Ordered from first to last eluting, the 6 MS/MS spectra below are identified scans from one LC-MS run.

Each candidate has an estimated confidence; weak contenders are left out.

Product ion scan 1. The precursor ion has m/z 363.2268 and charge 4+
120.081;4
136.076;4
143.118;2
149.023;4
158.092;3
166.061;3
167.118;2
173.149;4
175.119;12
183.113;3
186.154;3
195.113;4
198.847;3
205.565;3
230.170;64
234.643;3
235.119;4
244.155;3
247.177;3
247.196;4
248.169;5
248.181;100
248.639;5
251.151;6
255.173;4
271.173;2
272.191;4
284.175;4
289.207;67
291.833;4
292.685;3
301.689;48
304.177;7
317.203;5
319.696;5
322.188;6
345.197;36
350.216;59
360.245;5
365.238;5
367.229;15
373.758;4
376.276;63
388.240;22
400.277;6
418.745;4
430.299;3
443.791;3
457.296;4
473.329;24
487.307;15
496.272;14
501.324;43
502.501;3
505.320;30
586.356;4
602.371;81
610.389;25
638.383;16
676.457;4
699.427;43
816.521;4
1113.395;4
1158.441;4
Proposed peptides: {"[TMT6plex]-LSALHPPEK[TMT6plex]": "98%"}
Mods: a TMT 6/10/11-plex tag on the N-terminus and a TMT 6/10/11-plex tag on K9; Molecular formula: C61[13C]8H114N14[15N]2O17; Precursor mass error: +1.7 ppm; Observed mass: 1448.878 Da
Fragment ions: 167.118 int(PP-CO) | 195.113 int(PP) | 230.170 cleaved tag | 235.119 int(HP) | 244.155 y2-H2O(2+) | 251.151 int(LH) | 292.685 y3-H2O(2+) | 301.689 y3(2+) | 322.188 int(ALH) | 350.216 y4(2+) | 367.229 b5-H2O(2+) | 376.276 y1 | 418.745 y5(2+) | 473.329 a3 | 487.307 y2-H2O | 501.324 b3 | 505.320 y2 | 602.371 y3 | 699.427 y4

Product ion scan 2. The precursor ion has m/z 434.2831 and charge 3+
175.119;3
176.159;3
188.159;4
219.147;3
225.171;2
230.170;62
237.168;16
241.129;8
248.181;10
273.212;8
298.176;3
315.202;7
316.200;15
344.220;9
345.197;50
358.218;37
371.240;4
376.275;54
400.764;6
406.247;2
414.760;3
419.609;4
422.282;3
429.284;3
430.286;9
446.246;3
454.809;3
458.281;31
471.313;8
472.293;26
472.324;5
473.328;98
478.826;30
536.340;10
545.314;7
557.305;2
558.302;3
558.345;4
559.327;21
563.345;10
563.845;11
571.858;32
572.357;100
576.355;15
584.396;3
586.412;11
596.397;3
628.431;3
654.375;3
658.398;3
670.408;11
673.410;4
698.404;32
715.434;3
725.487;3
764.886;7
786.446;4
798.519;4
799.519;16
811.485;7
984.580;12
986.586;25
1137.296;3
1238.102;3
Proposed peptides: {"[TMT6plex]-DITRLPK[TMT6plex]": "99%"}
Mods: a TMT 6/10/11-plex tag on the N-terminus and a TMT 6/10/11-plex tag on K7; Molecular formula: C53[13C]8H107N13[15N]2O15; Precursor mass error: -0.4 ppm; Observed mass: 1299.827 Da
Fragment ions: 230.170 cleaved tag | 237.168 y2(2+) | 345.197 b1 | 358.218 b4(2+) | 371.240 int(ITR) | 376.275 y1 | 406.247 b5-NH3(2+) | 414.760 b5(2+) | 422.282 y5(2+) | 430.286 a2 | 458.281 b2 | 473.328 y2 | 478.826 y6(2+) | 559.327 b3 | 586.412 y3 | 698.404 b4-NH3 | 715.434 b4 | 725.487 y4-NH3 | 811.485 b5-NH3

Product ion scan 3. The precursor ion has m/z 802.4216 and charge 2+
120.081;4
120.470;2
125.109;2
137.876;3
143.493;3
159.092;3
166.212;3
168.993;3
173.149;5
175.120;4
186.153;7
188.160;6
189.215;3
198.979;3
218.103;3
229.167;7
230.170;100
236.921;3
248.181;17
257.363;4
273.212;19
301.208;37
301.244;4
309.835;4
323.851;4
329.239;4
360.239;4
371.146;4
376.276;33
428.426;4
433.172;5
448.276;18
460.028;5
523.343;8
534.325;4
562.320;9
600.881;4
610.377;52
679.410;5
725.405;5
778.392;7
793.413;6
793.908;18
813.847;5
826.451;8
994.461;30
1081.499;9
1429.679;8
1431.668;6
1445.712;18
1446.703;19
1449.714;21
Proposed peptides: {"[TMT6plex]-AFNSETDSFK[TMT6plex]": "99%"}
Mods: a TMT 6/10/11-plex tag on the N-terminus and a TMT 6/10/11-plex tag on K10; Molecular formula: C66[13C]8H112N14[15N]2O23; Precursor mass error: -0.6 ppm; Observed mass: 1602.829 Da
Fragment ions: 120.081 imm. F | 230.170 cleaved tag | 273.212 a1 | 301.208 b1 | 376.276 y1 | 448.276 b2 | 523.343 y2 | 534.325 a3 | 562.320 b3 | 610.377 y3 | 725.405 y4 | 778.392 b5 | 793.413 p-H2O(2+) | 793.908 p-NH3(2+) | 826.451 y5 | 994.461 b7 | 1081.499 b8

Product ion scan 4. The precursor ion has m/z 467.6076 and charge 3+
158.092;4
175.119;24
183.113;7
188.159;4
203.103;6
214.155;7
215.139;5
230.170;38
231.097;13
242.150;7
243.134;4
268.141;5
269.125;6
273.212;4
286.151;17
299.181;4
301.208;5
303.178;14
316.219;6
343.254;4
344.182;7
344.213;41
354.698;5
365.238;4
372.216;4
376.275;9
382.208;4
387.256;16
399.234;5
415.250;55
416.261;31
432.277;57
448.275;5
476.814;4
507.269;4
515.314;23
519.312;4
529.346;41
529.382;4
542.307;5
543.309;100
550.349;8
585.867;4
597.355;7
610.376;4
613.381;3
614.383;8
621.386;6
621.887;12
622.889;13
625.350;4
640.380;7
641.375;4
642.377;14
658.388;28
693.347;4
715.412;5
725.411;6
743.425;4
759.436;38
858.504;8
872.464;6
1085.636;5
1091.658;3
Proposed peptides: {"[TMT6plex]-NAQVTELLQR": "99%"}
Mods: a TMT 6/10/11-plex tag on the N-terminus; Molecular formula: C57[13C]4H106N17[15N]O19; Precursor mass error: +1.7 ppm; Observed mass: 1399.801 Da
Fragment ions: 158.092 y1-NH3 | 175.119 y1 | 203.103 int(TE-CO) | 214.155 int(LQ-CO) | 215.139 int(EL-CO) | 230.170 cleaved tag | 231.097 int(TE) | 242.150 int(LQ) | 243.134 int(EL) | 286.151 y2-NH3 | 303.178 y2 | 316.219 a1 | 344.182 int(TEL) | 344.213 b1 | 387.256 a2 | 399.234 y3-NH3 | 415.250 b2 | 416.261 y3 | 515.314 a3 | 529.346 y4 | 543.309 b3 | 614.383 a4 | 625.350 b4-NH3 | 640.380 y5-H2O | 642.377 b4 | 658.388 y5 | 725.411 b5-H2O | 743.425 b5 | 759.436 y6 | 858.504 y7 | 872.464 b6

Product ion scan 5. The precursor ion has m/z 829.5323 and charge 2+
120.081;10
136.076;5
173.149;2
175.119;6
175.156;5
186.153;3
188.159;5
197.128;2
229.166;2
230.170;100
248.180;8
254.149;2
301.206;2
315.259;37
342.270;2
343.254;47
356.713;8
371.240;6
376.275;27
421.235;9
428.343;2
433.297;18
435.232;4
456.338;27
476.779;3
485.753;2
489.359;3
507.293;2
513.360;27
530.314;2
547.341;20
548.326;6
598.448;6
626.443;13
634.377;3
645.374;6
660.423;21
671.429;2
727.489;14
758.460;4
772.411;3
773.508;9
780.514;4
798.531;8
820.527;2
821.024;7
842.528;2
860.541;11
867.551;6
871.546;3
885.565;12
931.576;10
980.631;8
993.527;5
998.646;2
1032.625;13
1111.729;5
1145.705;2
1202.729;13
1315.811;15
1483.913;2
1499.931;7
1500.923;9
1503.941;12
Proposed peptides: {"[TMT6plex]-ILGLTASILNGK[TMT6plex]": "99%"}
Mods: a TMT 6/10/11-plex tag on the N-terminus and a TMT 6/10/11-plex tag on K12; Molecular formula: C70[13C]8H138N16[15N]2O20; Precursor mass error: -2.6 ppm; Observed mass: 1657.050 Da
Fragment ions: 230.170 cleaved tag | 315.259 a1 | 343.254 b1 | 376.275 y1 | 428.343 a2 | 433.297 y2 | 456.338 b2 | 513.360 b3 | 530.314 y3-NH3 | 547.341 y3 | 598.448 a4 | 626.443 b4 | 660.423 y4 | 727.489 b5 | 773.508 y5 | 780.514 b6-H2O | 798.531 b6 | 820.527 p-H2O(2+) | 821.024 p-NH3(2+) | 842.528 y6-H2O | 860.541 y6 | 867.551 b7-H2O | 885.565 b7 | 931.576 y7 | 980.631 b8-H2O | 998.646 b8 | 1032.625 y8 | 1111.729 b9 | 1145.705 y9 | 1202.729 y10 | 1315.811 y11

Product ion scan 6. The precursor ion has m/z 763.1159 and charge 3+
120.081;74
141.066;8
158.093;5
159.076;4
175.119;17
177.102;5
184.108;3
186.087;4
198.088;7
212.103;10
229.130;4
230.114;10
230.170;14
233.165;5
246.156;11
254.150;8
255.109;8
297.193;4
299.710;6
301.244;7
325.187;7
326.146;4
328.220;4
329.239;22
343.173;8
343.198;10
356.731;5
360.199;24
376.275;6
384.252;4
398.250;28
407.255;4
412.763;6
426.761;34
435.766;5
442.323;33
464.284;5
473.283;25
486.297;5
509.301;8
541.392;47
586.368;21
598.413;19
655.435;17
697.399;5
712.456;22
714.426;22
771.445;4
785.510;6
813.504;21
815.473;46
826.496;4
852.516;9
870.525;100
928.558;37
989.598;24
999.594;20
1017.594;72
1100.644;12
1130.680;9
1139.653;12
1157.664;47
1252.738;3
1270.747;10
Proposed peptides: {"[TMT6plex]-VLVGGGTGFIGTALTQLLNAR": "99%"}
Mods: a TMT 6/10/11-plex tag on the N-terminus; Molecular formula: C100[13C]4H176N27[15N]O29; Precursor mass error: -0.2 ppm; Observed mass: 2286.326 Da
Fragment ions: 120.081 imm. F | 141.066 int(GT-H2O) | 158.093 y1-NH3 | 159.076 int(GT) | 175.119 y1 | 186.087 int(NA) | 212.103 int(TQ-H2O) | 229.130 y2-NH3 | 230.114 int(TQ) | 230.170 cleaved tag | 246.156 y2 | 301.244 a1 | 325.187 int(LTQ-H2O) | 329.239 b1 | 343.173 y3-NH3 | 343.198 int(LTQ) | 360.199 y3 | 442.323 b2 | 473.283 y4 | 541.392 b3 | 586.368 y5 | 598.413 b4 | 655.435 b5 | 697.399 y6-NH3 | 712.456 b6 | 714.426 y6 | 785.510 a7 | 813.504 b7 | 815.473 y7 | 852.516 b8-H2O | 870.525 b8 | 928.558 y8 | 989.598 a9 | 999.594 y9 | 1017.594 b9 | 1100.644 y10 | 1130.680 b10 | 1139.653 y11-H2O | 1157.664 y11 | 1252.738 y12-H2O | 1270.747 y12

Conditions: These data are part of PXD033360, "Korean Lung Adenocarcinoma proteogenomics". Sample species: Homo sapiens. Recorded for this sample: material: lung tissue; clinical group: never-smoker lung adenocarcinoma without EGFR or ALK alteration; extract: tryptic peptides, high-pH reversed-phase fraction, global proteome; fraction: 16. Protein digestion was performed with trypsin. The spectra come from Q Exactive, and fragmentation was by HCD.